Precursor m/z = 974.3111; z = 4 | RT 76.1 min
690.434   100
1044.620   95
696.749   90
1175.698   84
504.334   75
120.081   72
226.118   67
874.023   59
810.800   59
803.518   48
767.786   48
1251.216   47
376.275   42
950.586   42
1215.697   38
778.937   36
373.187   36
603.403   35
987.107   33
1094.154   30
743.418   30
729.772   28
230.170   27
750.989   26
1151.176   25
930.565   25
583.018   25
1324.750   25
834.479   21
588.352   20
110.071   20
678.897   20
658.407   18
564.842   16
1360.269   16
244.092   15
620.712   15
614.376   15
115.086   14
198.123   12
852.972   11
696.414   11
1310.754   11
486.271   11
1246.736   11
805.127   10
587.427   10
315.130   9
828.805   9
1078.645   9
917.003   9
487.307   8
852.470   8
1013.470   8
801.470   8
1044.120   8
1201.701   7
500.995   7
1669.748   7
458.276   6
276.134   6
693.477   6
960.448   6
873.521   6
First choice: [+229.1629]-K[+229.1629]AGLSLK[+229.1629]DMDLIDVNEAFAPQFLSVQK[+229.1629] (99%)
PTMs: a TMT 6/10/11-plex tag on the N-terminus, a TMT 6/10/11-plex tag on K1, a TMT 6/10/11-plex tag on K7 and a TMT 6/10/11-plex tag on K27 | Chemical formula: C166[13C]16H297N37[15N]4O49S | Precursor error: +0.1 ppm | Backbone bonds with an ion: 20 of 26 | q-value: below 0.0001 | Protein: 3-ketoacyl-CoA thiolase, mitochondrial (Acaa2, Q8BWT1) | Location: 306-332 | Taxon: Mus musculus | Observed mass: 3893.215 Da | Residues the ladder does not order: A2-K7, M9-D10
Identified fragments:
- 690.43: y(4)
- 1044.62: b(13)++
- 696.75: b(13)+++
- 1175.70: y(8)
- 504.33: y(2)
- 120.08: immonium F
- 226.12: int. PQ
- 874.02: b(10)++
- 810.80: b(16)+++
- 803.52: y(5)
- 767.79: b(15)+++
- 1251.22: b(17)++
- 376.28: y(1)
- 950.59: y(6)
- 1215.70: b(16)++
- 373.19: int. PQF
- 603.40: y(3)
- 987.11: b(12)++
- 1094.15: b(14)++
- 729.77: b(14)+++
- 230.17: whole tag
- 750.99: b(8)++
- 1151.18: b(15)++
- 930.57: b(11)++
- 583.02: b(10)+++
- 1324.75: b(18)++
- 834.48: b(17)+++
- 588.35: y(8)++
- 658.41: b(12)+++
- 1360.27: b(19)++
- 244.09: int. NE
- 620.71: b(11)+++
- 198.12: int. PQ-CO
- 486.27: int. PQFL
- 1246.74: y(9)
- 587.43: b(1)
- 315.13: int. NEA
- 1078.65: y(7)
- 487.31: y(2)-NH3
- 501.00: b(8)+++
- 276.13: int. QF
- 693.48: b(7)++

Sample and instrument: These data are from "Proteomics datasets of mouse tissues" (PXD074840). The sample analysed here came from Mus musculus. The protein sample was treated with trypsin for digestion. Mass spectrometer Orbitrap Exploris 240, fragmentation HCD.